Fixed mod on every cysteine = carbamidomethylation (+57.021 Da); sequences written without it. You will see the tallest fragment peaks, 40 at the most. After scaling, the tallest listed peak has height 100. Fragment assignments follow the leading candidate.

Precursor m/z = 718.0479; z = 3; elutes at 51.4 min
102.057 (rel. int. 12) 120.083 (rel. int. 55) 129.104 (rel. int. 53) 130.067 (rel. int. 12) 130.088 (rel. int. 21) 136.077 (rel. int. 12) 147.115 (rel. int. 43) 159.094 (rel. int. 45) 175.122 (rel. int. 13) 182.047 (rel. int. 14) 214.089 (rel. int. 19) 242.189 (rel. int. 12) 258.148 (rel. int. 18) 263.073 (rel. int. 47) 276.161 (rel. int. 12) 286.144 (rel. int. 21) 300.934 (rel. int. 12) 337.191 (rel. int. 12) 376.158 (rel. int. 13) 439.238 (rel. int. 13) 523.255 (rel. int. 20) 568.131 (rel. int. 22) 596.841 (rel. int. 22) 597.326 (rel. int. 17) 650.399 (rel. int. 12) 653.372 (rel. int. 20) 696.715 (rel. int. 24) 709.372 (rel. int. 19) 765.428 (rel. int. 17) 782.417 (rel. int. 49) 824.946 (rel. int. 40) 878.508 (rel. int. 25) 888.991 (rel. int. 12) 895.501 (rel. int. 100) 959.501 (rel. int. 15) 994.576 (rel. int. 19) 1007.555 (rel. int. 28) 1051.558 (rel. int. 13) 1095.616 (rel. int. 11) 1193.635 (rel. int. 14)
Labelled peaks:
* 147.115 = y1+ +K
* 276.161 = y2+ +E
* 650.399 = y5+ +KFV
* 765.428 = y6+ +D
* 878.508 = y7+ +I
* 1007.555 = y8+ +E
* 1193.635 = y9+ +W
* 597.326 = y9++
* 824.946 = y14++
* 888.991 = y15++ +K
* 263.073 = b2+ +DM[+15.9949]
* 376.158 = b3+ +I
* 959.501 = b9+
* 129.104 = y1-H2O+
* 130.088 = y1-NH3+
* 258.148 = y2-H2O+
* 130.067 = y2-NH3++
* 895.501 = b9-CH4SO+
* 696.715 = precursor-CH4SO+++
* 242.189 = int(IK)
* 102.057 = immonium E
* 120.083 = immonium F
* 159.094 = immonium W
Possible sequences: {"DM[+15.9949]IKPGVTTWEIDKFVEK": 0.99}
Mods: oxidation on M2
Molecular formula: C98H154N22O30S
Mass error: +13.8 ppm
Matched intensity: 67%
Bonds covered: 10 of 17
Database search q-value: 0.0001
Source protein: Methionine aminopeptidase (mapA, A0A2X0QEF2)
Taxon: Brochothrix thermosphacta
Order not shown by the fragments: D1-M2, P5-T9, K14-V16

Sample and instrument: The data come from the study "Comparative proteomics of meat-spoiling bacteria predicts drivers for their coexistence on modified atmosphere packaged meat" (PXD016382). Recorded for this sample: material: bacterial cells; medium: meat simulation medium; time: exponential growth phase. Protease for the digest: trypsin. Acquisition details: instrument Q Exactive HF-X, fragmentation HCD.